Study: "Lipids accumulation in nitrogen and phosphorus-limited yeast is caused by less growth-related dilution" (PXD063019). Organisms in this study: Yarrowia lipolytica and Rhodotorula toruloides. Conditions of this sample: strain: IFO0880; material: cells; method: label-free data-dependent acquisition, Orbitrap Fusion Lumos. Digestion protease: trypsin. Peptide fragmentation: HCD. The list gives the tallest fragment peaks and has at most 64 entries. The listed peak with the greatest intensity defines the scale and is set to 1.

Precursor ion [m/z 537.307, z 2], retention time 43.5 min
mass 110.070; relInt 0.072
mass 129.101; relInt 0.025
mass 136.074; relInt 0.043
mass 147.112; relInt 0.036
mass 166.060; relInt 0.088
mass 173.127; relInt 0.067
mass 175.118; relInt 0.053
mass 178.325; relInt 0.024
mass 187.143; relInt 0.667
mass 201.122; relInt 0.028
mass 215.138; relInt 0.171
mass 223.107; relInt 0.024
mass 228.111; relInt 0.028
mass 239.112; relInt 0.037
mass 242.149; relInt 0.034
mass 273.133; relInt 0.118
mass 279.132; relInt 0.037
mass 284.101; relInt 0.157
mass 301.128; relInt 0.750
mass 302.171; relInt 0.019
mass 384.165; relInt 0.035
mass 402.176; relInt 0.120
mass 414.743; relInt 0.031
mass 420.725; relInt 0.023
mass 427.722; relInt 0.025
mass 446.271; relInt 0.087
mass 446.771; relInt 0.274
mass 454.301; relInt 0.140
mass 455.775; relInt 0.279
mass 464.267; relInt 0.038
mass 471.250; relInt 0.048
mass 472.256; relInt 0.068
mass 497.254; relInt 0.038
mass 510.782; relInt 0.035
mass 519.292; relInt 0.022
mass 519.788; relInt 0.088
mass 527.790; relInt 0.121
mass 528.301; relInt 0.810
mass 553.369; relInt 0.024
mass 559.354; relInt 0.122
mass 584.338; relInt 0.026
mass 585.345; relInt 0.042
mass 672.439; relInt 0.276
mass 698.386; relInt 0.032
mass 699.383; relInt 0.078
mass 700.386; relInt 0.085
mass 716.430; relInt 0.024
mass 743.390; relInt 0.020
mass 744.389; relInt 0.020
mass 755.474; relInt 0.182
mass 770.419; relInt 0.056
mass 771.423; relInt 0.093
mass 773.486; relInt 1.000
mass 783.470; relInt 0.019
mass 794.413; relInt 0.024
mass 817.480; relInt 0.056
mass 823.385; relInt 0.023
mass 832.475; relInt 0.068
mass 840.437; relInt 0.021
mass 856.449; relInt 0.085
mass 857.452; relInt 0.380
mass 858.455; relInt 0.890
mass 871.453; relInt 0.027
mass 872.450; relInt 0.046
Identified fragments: 773.486 is y7, 528.301 is parent-H2O^2, 301.128 is b2, 187.143 is int TL-CO, 455.775 is y8^2, 672.439 is y6, 446.771 is y8-H2O^2, 755.474 is y7-H2O, 215.138 is int TL, 559.354 is y5, 402.176 is b3, 273.133 is a2, 446.271 is y4, 110.070 is imm(H), 173.127 is int IS-CO, 175.118 is y1, 136.074 is imm(Y), 497.254 is b4-H2O, 239.112 is int HT, 384.165 is b3-H2O, 201.122 is int IS
Suggested sequence: YHTLISAIR 0.99
Modified residues: none
Chemical formula: C49H80N14O13
Calculated monoisotopic mass: 1072.6029 Da
Explained intensity: 62%
Bond coverage: 6 of 8
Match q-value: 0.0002
Residues whose order the peaks leave open: S6-I8